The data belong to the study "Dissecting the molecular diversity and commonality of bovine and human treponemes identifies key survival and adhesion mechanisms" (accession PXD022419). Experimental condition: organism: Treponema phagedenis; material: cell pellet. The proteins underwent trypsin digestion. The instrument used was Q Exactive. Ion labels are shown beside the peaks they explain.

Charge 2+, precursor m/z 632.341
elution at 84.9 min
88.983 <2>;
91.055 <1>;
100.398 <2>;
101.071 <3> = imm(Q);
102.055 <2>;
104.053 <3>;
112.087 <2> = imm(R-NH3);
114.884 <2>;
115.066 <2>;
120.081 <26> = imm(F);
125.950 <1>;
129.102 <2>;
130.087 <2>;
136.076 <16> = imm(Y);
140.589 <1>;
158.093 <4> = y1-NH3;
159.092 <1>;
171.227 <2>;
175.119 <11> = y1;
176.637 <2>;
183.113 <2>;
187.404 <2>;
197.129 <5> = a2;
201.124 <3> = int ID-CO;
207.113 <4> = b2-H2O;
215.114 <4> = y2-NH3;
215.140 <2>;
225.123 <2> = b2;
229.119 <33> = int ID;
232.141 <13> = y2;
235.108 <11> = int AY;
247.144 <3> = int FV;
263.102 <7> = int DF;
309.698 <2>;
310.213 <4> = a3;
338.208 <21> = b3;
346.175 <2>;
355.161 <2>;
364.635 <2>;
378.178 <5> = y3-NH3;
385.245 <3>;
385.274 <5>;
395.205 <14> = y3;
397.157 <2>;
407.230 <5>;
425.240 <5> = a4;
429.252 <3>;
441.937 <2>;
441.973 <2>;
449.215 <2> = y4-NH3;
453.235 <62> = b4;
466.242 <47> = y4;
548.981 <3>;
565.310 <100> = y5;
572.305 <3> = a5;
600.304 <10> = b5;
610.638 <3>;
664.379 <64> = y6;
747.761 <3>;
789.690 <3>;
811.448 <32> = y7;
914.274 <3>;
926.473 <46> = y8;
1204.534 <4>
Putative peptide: [Gln->pyro-Glu]-QIIDFVVAYGR
Certainty: 99%
Elemental formula: C60H90N14O16
Calculated monoisotopic mass: 1262.6659 Da
Intensity explained: 87%
Bonds covered: 9 of 10
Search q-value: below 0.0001
Protein: Protein-glutamate methylesterase/protein-glutamine glutaminase (cheB, A0A0B7GRT4)
Location: 123-133